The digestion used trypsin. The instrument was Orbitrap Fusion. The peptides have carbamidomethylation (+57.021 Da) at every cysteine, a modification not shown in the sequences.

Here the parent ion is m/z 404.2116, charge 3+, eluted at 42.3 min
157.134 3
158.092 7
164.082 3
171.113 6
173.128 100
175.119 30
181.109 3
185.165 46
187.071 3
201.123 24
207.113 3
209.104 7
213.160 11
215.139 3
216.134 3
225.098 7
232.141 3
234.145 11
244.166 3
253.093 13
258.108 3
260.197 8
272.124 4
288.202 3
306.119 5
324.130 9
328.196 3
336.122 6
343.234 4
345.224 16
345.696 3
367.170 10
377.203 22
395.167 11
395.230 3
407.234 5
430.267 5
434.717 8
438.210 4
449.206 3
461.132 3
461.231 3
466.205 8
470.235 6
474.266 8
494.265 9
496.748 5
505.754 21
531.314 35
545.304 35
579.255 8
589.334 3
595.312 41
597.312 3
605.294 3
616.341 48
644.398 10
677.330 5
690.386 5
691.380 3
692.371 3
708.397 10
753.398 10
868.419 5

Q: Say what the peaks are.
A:
175.119,y1
288.202,y2
345.224,y3
474.266,y4
545.304,y5
616.341,y6
753.398,y7
377.203,y7^2
868.419,y8
434.717,y8^2
470.235,y9^2
505.754,y10^2
201.123,b2
158.092,y1-NH3
328.196,y3-NH3
461.231,y9-H2O^2
496.748,y10-H2O^2
173.128,a2
244.166,a3
171.113,GI internal
181.109,HA-CO internal
187.071,AD internal
209.104,HA internal
225.098,DH-CO internal
253.093,DH internal
258.108,AAD internal
272.124,AAE internal
324.130,ADH internal
395.167,AADH internal

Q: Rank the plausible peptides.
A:
  SLAADHAAEGIR (99%)

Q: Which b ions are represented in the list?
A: b2.

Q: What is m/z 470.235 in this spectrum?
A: m/z 470.235 is labelled y9^2, which refers to the last 9 residues (ADHAAEGIR), charge 2+.

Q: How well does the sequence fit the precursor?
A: The computed m/z is 404.2107; the error is therefore +2.3 ppm.

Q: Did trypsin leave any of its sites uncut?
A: None were missed.